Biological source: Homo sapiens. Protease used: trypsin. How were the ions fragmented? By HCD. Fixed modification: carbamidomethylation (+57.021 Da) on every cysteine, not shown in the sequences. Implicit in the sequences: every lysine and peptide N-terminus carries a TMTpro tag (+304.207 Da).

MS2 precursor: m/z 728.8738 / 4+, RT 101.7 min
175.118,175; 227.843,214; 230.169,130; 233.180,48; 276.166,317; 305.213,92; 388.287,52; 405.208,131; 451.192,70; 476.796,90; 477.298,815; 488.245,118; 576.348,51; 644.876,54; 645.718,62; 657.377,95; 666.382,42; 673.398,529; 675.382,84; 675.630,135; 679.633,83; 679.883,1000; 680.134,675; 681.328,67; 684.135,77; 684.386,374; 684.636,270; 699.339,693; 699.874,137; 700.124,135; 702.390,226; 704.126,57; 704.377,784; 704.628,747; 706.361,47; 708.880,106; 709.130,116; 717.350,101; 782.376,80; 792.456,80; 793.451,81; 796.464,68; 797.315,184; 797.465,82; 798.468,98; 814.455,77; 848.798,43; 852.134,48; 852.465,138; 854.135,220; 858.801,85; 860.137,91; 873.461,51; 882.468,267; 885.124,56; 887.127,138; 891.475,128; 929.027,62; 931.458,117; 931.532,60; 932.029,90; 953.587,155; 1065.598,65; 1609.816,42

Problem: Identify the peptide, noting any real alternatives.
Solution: TKDPTHDVKT(ph)PNT(ph)ETR
Reliability: 0.99

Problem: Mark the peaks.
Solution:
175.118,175 y1; 227.843,214 ?; 230.169,130 ?; 233.180,48 ?; 276.166,317 y2; 305.213,92 tag ion; 388.287,52 ?; 405.208,131 y3; 451.192,70 DPTH internal; 476.796,90 ?; 477.298,815 b3^2+; 488.245,118 y4-H3PO4; 576.348,51 b5^2+; 644.876,54 b6^2+; 645.718,62 b9^3+; 657.377,95 ?; 666.382,42 ?; 673.398,529 ?; 675.382,84 ?; 675.630,135 ?; 679.633,83 ?; 679.883,1000 ?; 680.134,675 ?; 681.328,67 ?; 684.135,77 ?; 684.386,374 ?; 684.636,270 ?; 699.339,693 y6-H3PO4; 699.874,137 ?; 700.124,135 ?; 702.390,226 b7^2+; 704.126,57 ?; 704.377,784 parent-H3PO4^4+; 704.628,747 parent-H3PO4^4+ M+1; 706.361,47 y9-H3PO4^2+; 708.880,106 ?; 709.130,116 ?; 717.350,101 ?; 782.376,80 ?; 792.456,80 ?; 793.451,81 ?; 796.464,68 ?; 797.315,184 y6; 797.465,82 ?; 798.468,98 ?; 814.455,77 ?; 848.798,43 ?; 852.134,48 ?; 852.465,138 ?; 854.135,220 ?; 858.801,85 ?; 860.137,91 ?; 873.461,51 ?; 882.468,267 ?; 885.124,56 ?; 887.127,138 ?; 891.475,128 ?; 929.027,62 ?; 931.458,117 y13-H3PO4^2+; 931.532,60 ?; 932.029,90 ?; 953.587,155 b3; 1065.598,65 ?; 1609.816,42 ?

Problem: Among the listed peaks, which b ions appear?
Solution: b3, b5, b6, b7 and b9.

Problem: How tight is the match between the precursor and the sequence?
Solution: With a calculated m/z of 728.8739, the error comes to -0.1 ppm.

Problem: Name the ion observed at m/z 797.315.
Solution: The peak at m/z 797.315 comes from y6, that is, the last 6 residues (PNTETR), charge 1+.

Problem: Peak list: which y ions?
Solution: y1, y2, y3 and y6.